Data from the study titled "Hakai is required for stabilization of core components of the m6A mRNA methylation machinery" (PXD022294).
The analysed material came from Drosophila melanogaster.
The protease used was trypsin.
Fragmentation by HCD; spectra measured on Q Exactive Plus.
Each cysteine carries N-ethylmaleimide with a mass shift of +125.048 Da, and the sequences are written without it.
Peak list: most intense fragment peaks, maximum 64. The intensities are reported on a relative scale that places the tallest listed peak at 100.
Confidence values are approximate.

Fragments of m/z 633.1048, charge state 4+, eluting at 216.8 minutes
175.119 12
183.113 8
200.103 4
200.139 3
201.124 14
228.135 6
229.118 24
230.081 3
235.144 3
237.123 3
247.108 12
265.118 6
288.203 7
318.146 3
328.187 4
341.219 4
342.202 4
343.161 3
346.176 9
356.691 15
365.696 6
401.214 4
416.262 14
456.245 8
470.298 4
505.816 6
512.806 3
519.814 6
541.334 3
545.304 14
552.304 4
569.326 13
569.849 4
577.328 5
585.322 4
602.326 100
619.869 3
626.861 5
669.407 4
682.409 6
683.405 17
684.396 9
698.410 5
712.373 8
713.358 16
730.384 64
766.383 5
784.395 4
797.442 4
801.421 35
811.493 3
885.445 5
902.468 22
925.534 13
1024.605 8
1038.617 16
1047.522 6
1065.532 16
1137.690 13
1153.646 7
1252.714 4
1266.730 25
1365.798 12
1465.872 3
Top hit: LDINLLDKIVEVVYTAQGEQLR
Confidence: very strong
Modified residues: none
Formula: C113H189N29O36
Calculated mass: 2528.3850 Da
Precursor mass error: +2.0 ppm
Matched intensity: 85%
Cleavages seen: 20 of 21
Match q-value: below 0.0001
Taxon: Drosophila melanogaster
Observed mass: 2528.390 Da
Residues the ladder does not order: L1-D2
Annotated peaks:
mz,ion
175.119,y1
200.103,internal AQ
200.139,internal IN-CO
201.124,a2
228.135,internal IN
229.118,b2
237.123,internal YT-CO
247.108,internal YT-H2O
265.118,internal YT
288.203,y2
328.187,internal VEV
341.219,internal INL
342.202,b3
343.161,internal DIN
356.691,y6-H2O 2+
365.696,y6 2+
401.214,y7 2+
416.262,y3
456.245,b4
470.298,internal LLDK
519.814,b9 2+
541.334,a5
545.304,y4
552.304,b5-NH3
569.326,b5
602.326,y5
682.409,b6
683.405,b12 2+
712.373,y6-H2O
713.358,y6-NH3
730.384,y6
784.395,y7-NH3
797.442,b7
801.421,y7
885.445,y8-NH3
902.468,y8
925.534,b8
1038.617,b9
1047.522,y9-H2O
1065.532,y9
1137.690,b10
1266.730,b11
1365.798,b12